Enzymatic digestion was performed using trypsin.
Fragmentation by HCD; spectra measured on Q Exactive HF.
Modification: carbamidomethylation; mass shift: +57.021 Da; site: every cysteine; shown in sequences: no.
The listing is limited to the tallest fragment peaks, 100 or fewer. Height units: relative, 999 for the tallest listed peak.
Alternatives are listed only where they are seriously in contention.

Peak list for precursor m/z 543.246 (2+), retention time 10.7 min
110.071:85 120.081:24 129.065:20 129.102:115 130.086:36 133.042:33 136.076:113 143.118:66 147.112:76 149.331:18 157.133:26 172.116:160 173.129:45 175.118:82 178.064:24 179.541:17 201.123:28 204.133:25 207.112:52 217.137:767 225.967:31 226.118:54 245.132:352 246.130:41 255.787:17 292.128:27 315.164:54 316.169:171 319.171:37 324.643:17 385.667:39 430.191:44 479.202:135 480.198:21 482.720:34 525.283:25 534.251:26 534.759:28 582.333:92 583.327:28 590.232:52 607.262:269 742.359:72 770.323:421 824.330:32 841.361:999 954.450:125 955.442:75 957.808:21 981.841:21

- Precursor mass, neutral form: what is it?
  In daltons, 1084.477, from (m/z − 1.00728) × 2.

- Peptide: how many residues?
  9 residues in total.

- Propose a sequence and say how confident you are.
  * MLAYQCSGR	0.99

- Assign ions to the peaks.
  y1+	175.118
y3+	319.171
y4+	479.202
y5+	607.262
y6+	770.323
y6++	385.667
y7+	841.361
y8+	954.450
b2+	245.132
b3+	316.169
y5-NH3+	590.232
y7-NH3+	824.330
a2+	217.137
internal YQ	292.128
imm C(cam)	133.042
imm Y	136.076

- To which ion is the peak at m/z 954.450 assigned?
  That's y8+ at m/z 954.450, in other words the last 8 residues (LAYQCSGR), charge 1+.

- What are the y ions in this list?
  y1, y3, y4, y5, y6, y7 and y8.